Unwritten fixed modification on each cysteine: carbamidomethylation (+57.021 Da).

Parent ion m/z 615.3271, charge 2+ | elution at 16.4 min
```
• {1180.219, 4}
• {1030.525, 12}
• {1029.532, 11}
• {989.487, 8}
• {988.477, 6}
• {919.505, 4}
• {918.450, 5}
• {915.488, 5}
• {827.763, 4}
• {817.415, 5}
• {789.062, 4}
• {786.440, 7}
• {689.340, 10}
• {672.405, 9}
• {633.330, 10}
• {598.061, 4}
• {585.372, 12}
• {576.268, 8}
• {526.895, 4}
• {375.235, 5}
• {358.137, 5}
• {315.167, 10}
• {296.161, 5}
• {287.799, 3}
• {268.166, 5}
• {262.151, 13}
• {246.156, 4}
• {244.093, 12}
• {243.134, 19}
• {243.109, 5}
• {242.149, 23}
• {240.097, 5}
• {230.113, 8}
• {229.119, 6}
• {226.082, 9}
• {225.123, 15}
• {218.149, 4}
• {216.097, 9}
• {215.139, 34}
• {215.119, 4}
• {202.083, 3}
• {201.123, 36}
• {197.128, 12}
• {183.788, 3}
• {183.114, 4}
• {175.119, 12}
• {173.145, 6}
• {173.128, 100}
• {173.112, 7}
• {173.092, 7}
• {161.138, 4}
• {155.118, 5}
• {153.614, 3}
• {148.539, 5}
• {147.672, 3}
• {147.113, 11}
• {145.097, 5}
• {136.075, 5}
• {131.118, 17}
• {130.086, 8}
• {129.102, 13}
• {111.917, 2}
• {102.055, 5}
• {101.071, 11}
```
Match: TVNENSPIISR
Estimated probability: 0.99
Chemical formula: C51H88N16O19
Calculated mass: 1228.6412 Da
Matched intensity: 38%
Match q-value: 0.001
From protein: LIM domain and actin-binding protein 1 isoform X1 (lima1.S, A0A1L8HAA9)
Protein positions: 293-303
Organism: Xenopus laevis
Neutral mass: 1228.640 Da
Order not fixed by the main ion series: T1-V2, P7-I8
Assigned peaks:
ion	m/z
imm E	102.055
a2	173.128
y1	175.119
b2-H2O	183.114
b2	201.123
y2	262.151
b3	315.167
int(NEN)	358.137
y3	375.235
y5	585.372
y6	672.405
y7	786.440
y8	915.488
y9	1029.532

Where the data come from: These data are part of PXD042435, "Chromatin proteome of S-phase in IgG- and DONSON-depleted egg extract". The sample was taken from Xenopus laevis. The sample: material: egg extract replicating chromatin; fraction: band 06. The peptides result from digestion with trypsin. Instrument = Orbitrap Fusion Lumos.